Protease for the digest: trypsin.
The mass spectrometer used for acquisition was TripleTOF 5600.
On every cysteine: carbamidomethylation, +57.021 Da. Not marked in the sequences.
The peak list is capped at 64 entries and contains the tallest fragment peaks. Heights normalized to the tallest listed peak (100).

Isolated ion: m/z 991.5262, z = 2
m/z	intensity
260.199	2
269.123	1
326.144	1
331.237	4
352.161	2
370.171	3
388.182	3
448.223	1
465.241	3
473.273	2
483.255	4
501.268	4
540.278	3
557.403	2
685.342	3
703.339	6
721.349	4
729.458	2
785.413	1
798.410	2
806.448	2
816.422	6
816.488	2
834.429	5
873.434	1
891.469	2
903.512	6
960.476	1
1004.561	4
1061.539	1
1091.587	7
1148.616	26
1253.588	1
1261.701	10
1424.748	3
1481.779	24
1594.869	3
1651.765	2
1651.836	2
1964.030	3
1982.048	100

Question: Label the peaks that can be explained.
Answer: 260.20 = y2, 269.12 = b4-H2O, 331.24 = y3, 370.17 = b5-H2O, 388.18 = b5, 473.27 = a6, 483.26 = b6-H2O, 501.27 = b6, 540.28 = b7-H2O, 557.40 = y5, 703.34 = b8-H2O, 721.35 = b8, 729.46 = y7, 816.42 = b9-H2O, 816.49 = y8, 834.43 = b9, 873.43 = b10-H2O, 891.47 = b10, 903.51 = y9, 960.48 = b11-H2O, 1004.56 = y10, 1061.54 = b12-H2O, 1091.59 = y11, 1148.62 = y12, 1253.59 = b14, 1261.70 = y13, 1424.75 = y14, 1481.78 = y15, 1594.87 = y16, 1651.84 = b18, 1982.05 = parent

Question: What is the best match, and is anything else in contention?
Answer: GGATTIGYLGSTSSGDLLAIK [firm, 99%]

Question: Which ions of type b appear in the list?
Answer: b5, b6, b8, b9, b10, b14 and b18.

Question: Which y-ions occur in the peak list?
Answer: y2, y3, y5, y7, y8, y9, y10, y11, y12, y13, y14, y15 and y16.